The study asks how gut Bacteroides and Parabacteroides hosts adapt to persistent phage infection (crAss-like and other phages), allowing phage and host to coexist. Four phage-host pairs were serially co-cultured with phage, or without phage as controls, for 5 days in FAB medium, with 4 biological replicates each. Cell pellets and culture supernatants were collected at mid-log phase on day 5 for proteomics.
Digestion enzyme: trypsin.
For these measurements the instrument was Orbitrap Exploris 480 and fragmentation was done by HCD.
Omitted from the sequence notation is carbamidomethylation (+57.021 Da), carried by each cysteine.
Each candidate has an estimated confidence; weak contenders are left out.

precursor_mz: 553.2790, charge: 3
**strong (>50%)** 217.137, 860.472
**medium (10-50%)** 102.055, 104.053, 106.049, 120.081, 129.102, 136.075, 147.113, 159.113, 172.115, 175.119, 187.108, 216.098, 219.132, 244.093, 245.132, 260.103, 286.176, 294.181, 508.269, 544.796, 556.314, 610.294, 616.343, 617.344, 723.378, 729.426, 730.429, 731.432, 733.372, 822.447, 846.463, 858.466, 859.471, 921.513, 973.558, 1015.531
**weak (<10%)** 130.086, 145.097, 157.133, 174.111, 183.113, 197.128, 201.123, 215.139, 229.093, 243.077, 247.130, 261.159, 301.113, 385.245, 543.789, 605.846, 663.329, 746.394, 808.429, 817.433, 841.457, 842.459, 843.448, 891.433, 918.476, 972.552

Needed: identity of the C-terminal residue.
R, arginine.

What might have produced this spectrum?
1) NEGAVTAPTASLHFSR 99%

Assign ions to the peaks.
imm. E (102.06), imm. F (120.08), y1 (175.12), a2 (216.10), b2 (244.09), b3 (301.11), y9²⁺ (508.27), y10²⁺ (543.79), y6 (746.39), y7 (817.43), y8 (918.48), y9 (1015.53)

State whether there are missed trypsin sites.
There are none.